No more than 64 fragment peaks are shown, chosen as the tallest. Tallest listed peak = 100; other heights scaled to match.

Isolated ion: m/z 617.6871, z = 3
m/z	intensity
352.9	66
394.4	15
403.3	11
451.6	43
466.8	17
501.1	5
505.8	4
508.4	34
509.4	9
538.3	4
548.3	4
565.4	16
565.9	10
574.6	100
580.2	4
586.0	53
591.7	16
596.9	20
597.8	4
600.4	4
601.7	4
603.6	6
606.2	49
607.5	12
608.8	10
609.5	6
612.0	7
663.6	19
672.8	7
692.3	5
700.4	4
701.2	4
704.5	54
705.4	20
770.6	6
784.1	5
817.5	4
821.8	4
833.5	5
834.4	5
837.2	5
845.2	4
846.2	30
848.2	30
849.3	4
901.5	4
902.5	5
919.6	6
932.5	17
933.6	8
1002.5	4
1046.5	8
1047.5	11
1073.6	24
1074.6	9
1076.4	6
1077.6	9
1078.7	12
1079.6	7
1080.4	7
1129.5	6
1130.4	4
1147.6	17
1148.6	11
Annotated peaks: 508.4 = y2 +GK(+304.21) | 607.5 = y3 +V | 704.5 = y4 +P | 352.9 = y4²⁺ | 403.3 = y5²⁺ +T | 919.6 = y6 +N | 833.5 = b5 | 932.5 = b6 +V | 466.8 = b6²⁺ | 1046.5 = b7 +N | 1147.6 = b8 +T | 574.6 = b8²⁺ | 565.4 = b8-H2O²⁺ | 663.6 = b10-H2O²⁺ | 509.4 = y2 isotope | 705.4 = y4 isotope | 933.6 = b6 isotope | 1148.6 = b8 isotope
Possible peptides:
1. (+304.21)-SPTENVNTPVGK(+304.21) [99%]
Modified residues: a TMTpro tag on the N-terminus and a TMTpro tag on K12 | Error: -0.0 ppm | Explained intensity: 47% | Cleavages seen: 6 of 11 | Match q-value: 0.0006 | From protein: MAP kinase-activating death domain protein (Madd, Q80U28) | Location: 1058-1069 | Organism: Mus musculus | Observed mass: 1850.039 Da | Order taken from the database: S1-N5, G11-K12

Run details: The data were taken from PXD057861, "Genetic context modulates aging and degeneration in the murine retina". The sample analysed here came from Mus musculus. The digestion used trypsin. Fragment spectra were generated by CID and measured on Orbitrap Eclipse. MS2 resolution: low (0.5 m/z tolerance).